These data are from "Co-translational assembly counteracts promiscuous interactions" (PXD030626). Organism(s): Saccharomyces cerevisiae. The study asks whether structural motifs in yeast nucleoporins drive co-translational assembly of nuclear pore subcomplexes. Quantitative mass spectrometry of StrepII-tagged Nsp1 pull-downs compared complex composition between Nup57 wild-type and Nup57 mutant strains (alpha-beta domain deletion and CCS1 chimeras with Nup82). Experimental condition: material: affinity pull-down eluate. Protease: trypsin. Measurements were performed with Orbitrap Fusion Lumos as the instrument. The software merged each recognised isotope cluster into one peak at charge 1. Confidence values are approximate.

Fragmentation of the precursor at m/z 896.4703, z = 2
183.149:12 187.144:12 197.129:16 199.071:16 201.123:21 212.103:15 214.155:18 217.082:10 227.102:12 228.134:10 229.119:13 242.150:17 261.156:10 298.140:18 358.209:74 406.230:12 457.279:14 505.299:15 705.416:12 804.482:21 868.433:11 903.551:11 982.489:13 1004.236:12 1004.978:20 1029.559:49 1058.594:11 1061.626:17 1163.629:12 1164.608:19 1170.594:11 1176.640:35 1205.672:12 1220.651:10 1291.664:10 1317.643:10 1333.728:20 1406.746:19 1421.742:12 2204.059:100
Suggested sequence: QLESEFNINLFVPNK [99%]
PTMs: none; Monoisotopic mass: 1790.9203 Da; Intensity explained: 23%; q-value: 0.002; Protein match: Protein SCP160 (SCP160, P06105); Location: 964-978; Order taken from the database: Q1-L2, S4-E5, N7-F11, N14-K15
Marked peaks:
- 358.209: y3
- 214.155: a2
- 242.150: b2
- 457.279: y4
- 1205.672: y10
- 1421.742: y12
- 1058.594: y9
- 261.156: y2
- 1317.643: b11-H2O